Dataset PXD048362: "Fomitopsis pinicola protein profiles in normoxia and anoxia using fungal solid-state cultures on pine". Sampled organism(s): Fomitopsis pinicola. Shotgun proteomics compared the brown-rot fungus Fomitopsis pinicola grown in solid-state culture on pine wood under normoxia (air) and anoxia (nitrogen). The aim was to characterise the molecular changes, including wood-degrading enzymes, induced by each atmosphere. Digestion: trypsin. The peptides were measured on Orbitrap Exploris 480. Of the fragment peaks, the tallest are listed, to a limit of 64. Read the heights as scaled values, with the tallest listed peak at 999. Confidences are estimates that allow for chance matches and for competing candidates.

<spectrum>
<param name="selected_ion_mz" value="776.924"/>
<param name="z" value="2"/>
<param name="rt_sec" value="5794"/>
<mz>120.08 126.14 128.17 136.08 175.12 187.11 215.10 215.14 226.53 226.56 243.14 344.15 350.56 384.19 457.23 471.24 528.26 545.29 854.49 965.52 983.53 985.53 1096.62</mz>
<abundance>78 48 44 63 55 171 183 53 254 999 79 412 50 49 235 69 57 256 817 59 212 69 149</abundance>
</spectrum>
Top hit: DVELLEPLVPLC[+57.0215]R (very high)
Mods: carbamidomethylation on C12 | Formula: C69H117N17O21S | Calculated monoisotopic mass: 1551.8331 Da | Cleavages seen: 7 of 12 | Source protein: Coatomer subunit beta (FOMPIDRAFT_1159068, S8FZ77) | Position in protein: 129-141 | Observed mass: 1551.833 Da
Peak assignments: y1 at 175.12, a2 at 187.11, b2 at 215.10, internal EL-CO at 215.14, internal EL at 243.14, b3 at 344.15, b4 at 457.23, y4-NH3 at 528.26, y4 at 545.29, y7 at 854.49, y8-H2O at 965.52, y8 at 983.53, y9 at 1096.62